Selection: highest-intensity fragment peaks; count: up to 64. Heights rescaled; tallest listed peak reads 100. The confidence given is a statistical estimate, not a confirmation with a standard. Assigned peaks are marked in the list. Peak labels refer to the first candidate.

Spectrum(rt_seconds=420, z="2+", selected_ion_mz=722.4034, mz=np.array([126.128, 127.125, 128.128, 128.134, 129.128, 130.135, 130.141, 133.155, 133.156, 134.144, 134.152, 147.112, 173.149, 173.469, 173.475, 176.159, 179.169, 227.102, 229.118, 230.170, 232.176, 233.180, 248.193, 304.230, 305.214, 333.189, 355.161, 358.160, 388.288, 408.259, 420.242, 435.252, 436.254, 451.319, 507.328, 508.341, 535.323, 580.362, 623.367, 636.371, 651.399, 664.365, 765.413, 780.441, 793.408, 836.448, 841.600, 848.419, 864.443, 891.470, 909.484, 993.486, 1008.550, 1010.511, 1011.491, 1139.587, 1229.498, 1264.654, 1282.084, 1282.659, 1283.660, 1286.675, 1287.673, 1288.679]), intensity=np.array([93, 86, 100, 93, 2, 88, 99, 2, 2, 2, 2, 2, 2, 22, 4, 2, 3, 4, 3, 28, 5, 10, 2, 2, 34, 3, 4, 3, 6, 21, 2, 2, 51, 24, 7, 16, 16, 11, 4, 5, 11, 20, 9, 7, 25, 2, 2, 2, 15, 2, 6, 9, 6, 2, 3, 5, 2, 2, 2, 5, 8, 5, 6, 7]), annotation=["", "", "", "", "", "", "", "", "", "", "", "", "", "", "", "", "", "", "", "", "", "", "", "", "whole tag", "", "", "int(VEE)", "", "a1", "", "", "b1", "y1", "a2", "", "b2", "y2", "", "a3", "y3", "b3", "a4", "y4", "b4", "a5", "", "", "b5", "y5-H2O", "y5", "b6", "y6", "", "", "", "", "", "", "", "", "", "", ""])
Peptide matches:
1. [iTRAQ8plex]-MVEEAEK[iTRAQ8plex] - confident
Elemental formula: C48[13C]14H106N14[15N]2O20S | Explained intensity: 28% | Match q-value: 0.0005 | From protein: Endoplasmic reticulum chaperone BiP (KAR2, P16474) | Taxon: Saccharomyces cerevisiae | Measured neutral mass: 1442.792 Da

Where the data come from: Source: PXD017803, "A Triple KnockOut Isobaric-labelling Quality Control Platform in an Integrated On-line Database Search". Sample from Saccharomyces cerevisiae. Protease used: trypsin. The peptide ions were fragmented by HCD.